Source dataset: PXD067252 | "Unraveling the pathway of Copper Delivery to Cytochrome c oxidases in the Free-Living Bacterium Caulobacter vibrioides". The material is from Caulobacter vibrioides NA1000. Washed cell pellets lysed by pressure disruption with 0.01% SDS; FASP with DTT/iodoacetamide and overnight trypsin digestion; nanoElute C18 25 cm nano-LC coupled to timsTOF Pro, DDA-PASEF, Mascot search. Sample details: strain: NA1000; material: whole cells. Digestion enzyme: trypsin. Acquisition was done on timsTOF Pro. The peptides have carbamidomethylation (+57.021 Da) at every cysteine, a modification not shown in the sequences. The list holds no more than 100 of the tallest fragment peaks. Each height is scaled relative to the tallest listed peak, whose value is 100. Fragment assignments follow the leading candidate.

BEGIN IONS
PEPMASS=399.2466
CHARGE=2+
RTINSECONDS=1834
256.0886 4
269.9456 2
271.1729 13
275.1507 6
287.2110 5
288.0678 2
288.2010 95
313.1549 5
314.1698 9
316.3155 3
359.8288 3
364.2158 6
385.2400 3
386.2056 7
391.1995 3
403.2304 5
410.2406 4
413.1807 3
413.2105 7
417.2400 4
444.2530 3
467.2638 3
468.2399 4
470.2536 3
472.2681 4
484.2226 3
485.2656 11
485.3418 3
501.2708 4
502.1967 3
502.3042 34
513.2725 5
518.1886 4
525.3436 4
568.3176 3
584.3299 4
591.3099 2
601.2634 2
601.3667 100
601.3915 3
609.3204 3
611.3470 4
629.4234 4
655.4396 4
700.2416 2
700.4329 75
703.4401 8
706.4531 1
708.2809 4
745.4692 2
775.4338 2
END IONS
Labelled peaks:
* 288.2010 = y2
* 403.2304 = y3
* 502.3042 = y4
* 601.3667 = y5
* 700.4329 = y6
* 271.1729 = y2-NH3
* 386.2056 = y3-NH3
* 485.2656 = y4-NH3
* 584.3299 = y5-NH3
* 314.1698 = internal-VVD
Proposed peptides:
1) PVVVDLR: confident, 99%
Monoisotopic mass: 796.4807 Da; Explained intensity: 71%; Backbone bonds with an ion: 5 of 6; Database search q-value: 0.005; Precursor neutral mass: 796.479 Da; Peptide ends: one end was not made by the enzyme